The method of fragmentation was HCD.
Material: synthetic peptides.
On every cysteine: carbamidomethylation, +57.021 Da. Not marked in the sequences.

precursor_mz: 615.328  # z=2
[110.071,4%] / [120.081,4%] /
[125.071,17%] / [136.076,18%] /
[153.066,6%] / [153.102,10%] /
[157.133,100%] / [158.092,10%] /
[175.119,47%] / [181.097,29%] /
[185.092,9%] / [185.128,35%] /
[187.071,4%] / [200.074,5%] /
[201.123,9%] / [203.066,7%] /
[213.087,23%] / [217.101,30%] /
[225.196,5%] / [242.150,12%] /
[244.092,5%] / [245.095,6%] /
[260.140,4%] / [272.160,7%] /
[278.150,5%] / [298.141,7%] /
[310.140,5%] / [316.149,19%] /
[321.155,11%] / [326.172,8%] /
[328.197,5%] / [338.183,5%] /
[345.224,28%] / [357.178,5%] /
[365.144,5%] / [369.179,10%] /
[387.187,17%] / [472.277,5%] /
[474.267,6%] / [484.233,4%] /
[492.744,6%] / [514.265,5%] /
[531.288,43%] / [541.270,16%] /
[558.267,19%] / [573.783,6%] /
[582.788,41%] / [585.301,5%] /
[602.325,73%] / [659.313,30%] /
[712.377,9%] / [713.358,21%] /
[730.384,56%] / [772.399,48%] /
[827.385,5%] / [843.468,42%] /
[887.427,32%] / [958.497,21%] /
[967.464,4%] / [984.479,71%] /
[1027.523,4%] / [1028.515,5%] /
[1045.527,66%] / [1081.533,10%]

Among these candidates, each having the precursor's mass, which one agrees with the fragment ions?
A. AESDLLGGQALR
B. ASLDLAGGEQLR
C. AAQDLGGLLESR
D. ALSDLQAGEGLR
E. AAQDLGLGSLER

The answer is D, ALSDLQAGEGLR.

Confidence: 99%
Assigned peaks: y1+ = 175.12; y3+ = 345.22; y4+ = 474.27; y5+ = 531.29; y6+ = 602.33; y7+ = 730.38; y8+ = 843.47; y9+ = 958.50; y10+ = 1045.53; b2+ = 185.13; b3+ = 272.16; b4+ = 387.19; y1-NH3+ = 158.09; y3-NH3+ = 328.20; y5-NH3+ = 514.27; y6-NH3+ = 585.30; y7-H2O+ = 712.38; y7-NH3+ = 713.36; y7-NH3++ = 357.18; y10-H2O+ = 1027.52; b4-H2O+ = 369.18; a2+ = 157.13; GE internal = 187.07; LS internal = 201.12; SD internal = 203.07; LQ internal = 242.15; GEG internal = 244.09; LSD-H2O internal = 298.14; LSD internal = 316.15